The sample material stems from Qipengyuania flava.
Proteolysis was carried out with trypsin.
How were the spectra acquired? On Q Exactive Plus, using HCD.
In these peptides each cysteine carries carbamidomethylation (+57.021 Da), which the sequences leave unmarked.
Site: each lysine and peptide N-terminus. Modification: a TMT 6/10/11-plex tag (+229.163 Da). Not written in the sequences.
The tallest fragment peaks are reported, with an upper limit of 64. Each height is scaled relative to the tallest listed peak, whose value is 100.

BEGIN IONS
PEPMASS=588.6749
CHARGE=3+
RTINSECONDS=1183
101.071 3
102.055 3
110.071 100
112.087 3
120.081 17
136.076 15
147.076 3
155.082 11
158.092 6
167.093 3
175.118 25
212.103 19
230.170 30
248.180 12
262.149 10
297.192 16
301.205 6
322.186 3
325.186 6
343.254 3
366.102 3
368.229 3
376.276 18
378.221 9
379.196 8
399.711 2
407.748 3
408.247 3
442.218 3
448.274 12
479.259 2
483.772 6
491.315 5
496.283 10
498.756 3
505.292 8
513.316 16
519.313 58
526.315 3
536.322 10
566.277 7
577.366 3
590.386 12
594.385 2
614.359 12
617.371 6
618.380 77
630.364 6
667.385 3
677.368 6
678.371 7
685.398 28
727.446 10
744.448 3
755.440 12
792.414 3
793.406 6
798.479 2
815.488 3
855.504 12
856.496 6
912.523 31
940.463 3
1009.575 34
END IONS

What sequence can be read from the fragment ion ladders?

From precursor m/z 588.6749 and charge 3+, the neutral mass comes to 1763.003 Da.

y series | from C-terminus | start H2O + H+ (19.018):
y1 175.118: +156.100 = R
y? 513.316: +338.198 = a gap, left open
y? 614.359: +101.043 = T
y? 685.398: +71.039 = A
y? 798.479: +113.081 = L/I
y? 855.504: +57.025 = G
y? 912.523: +57.019 = G
y? 1009.575: +97.052 = P
Spacing between the final y ion and MH+: 754.44 = a gap, left open

The b ladder begins at 1.007 (a proton) and is read from the N-terminus:
b1 301.205: +300.198 = A with the terminal +229.16
b2 448.274: +147.069 = F
b3 519.313: +71.039 = A
b4 618.380: +99.067 = V
b5 755.440: +137.060 = H

Putting the steps together: AFAVHPGGLAT[gap 338.198]R. This is not a full sequence. Read L as L or I.

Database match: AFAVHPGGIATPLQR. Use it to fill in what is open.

PLQ weighs 338.195, for the gap of 338.198.
Peptide mass: 1763.005 Da (calculated).

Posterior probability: 99%
Ion assignments: 175.118 y1 +R, 513.316 y4 +PLQ, 614.359 y5 +T, 685.398 y6 +A, 798.479 y7 +I, 855.504 y8 +G, 912.523 y9 +G, 1009.575 y10 +P, 505.292 y10 2+, 301.205 b1 +A, 448.274 b2 +F, 519.313 b3 +A, 618.380 b4 +V, 755.440 b5 +H, 378.221 b5 2+, 483.772 b8 2+ +PGG, 158.092 y1-NH3, 496.283 y4-NH3, 667.385 y6-H2O, 491.315 a3, 590.386 a4, 727.446 a5, 155.082 PG internal, 212.103 PGG internal, 325.186 PGGI internal, 101.071 immonium Q, 110.071 immonium H, 112.087 immonium R-NH3, 120.081 immonium F, 230.170 whole tag